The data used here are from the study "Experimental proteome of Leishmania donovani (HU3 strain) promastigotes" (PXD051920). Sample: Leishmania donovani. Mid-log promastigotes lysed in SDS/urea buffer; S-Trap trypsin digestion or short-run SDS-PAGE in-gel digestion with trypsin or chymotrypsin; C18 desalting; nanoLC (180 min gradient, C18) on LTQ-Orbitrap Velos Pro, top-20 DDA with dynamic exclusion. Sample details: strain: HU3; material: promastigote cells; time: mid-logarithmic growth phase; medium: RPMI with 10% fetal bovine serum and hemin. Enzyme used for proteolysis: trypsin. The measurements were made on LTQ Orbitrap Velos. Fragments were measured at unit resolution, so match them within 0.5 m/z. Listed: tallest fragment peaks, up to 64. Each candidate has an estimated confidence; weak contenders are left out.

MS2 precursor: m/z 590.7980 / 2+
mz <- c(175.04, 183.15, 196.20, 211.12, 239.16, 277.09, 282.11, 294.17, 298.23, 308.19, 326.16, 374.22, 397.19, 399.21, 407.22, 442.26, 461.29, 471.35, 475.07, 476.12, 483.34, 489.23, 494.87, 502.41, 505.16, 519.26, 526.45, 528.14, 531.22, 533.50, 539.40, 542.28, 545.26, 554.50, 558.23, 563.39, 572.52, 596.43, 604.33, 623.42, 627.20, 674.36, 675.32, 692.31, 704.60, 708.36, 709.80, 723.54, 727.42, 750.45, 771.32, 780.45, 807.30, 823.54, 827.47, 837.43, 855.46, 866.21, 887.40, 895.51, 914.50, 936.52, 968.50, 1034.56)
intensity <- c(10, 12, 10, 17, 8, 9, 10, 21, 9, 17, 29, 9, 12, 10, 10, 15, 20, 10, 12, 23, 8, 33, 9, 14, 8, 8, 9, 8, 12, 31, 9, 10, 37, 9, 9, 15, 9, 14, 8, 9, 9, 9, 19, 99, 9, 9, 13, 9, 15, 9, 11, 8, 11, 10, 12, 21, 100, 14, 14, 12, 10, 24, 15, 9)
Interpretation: DPLYFNHFK, 99%
Modifications: none
Calculated monoisotopic mass: 1179.5713 Da
Share of listed intensity explained: 44%
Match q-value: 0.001
Neutral mass: 1179.581 Da
Ions assigned: 855.46: y6; 692.31: y5; 545.26: y4; 489.23: b4; 533.50: y8++; 326.16: b3; 294.17: y2; 675.32: y5-NH3; 308.19: b3-H2O; 968.50: y7; 887.40: b7; 1034.56: b8; 298.23: a3; 750.45: b6